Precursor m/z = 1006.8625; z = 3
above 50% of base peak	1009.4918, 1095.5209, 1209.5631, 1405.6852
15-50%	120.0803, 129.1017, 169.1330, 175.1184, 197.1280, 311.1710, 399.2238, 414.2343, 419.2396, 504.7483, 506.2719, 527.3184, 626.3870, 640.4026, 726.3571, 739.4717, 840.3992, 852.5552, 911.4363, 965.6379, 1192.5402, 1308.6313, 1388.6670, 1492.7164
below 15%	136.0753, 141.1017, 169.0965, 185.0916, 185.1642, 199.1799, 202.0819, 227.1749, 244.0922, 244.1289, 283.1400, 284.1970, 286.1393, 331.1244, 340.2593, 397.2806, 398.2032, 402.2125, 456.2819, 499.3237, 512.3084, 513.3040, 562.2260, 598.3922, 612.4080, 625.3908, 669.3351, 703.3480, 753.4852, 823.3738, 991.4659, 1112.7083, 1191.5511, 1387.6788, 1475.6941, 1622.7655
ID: LVKDGIILLFGNNESPVNSPANGYSPFR, probability 99%
Modified residues: none
Elemental formula: C137H212N36O41
Monoisotopic mass: 3017.5611 Da
Backbone bonds with an ion: 20 of 27
Precursor neutral mass: 3017.566 Da
Fragment matches: y1+ (175.1184) | y3+ (419.2396) | y4+ (506.2719) | y5+ (669.3351) | y6+ (726.3571) | y7+ (840.3992) | y8+ (911.4363) | y9++ (504.7483) | y10+ (1095.5209) | y11+ (1209.5631) | y12+ (1308.6313) | y13+ (1405.6852) | y13++ (703.3480) | y14+ (1492.7164) | b4+ (456.2819) | b5+ (513.3040) | b6+ (626.3870) | b7+ (739.4717) | b8+ (852.5552) | b9+ (965.6379) | b10+ (1112.7083) | y3-NH3+ (402.2125) | y7-NH3+ (823.3738) | y9-NH3+ (991.4659) | y11-H2O+ (1191.5511) | y11-NH3+ (1192.5402) | y13-H2O+ (1387.6788) | y13-NH3+ (1388.6670) | y14-NH3+ (1475.6941) | a2+ (185.1642) | a6+ (598.3922) | internal PA-CO (141.1017) | internal PA (169.0965) | internal PV-CO (169.1330) | internal SP (185.0916) | internal PV (197.1280) | internal II-CO (199.1799) | internal NS (202.0819) | internal II (227.1749) | internal NE (244.0922) | internal KD (244.1289) | internal PAN (283.1400) | internal GII (284.1970) | internal DGI (286.1393) | internal PVN (311.1710) | internal NES (331.1244) | internal IIL (340.2593) | internal GIIL (397.2806) | internal SPVN (398.2032) | internal DGII (399.2238) | internal KDGI (414.2343) | immonium F (120.0803) | immonium Y (136.0753)

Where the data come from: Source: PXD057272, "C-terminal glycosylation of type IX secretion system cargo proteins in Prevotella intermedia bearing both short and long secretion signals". This sample is of Prevotella intermedia ATCC 25611 = DSM 20706 origin. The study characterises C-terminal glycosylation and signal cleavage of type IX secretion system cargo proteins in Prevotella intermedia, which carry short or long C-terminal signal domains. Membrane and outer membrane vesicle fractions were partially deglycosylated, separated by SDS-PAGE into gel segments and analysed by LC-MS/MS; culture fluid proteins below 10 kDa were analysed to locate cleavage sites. Recorded for this sample: strain: ATCC 25611; medium: brain-heart infusion and tryptic soy broth with hemin, vitamin K and cysteine; time: 24 h growth. Protein cleavage by trypsin. The measurements were made on Orbitrap Fusion Lumos.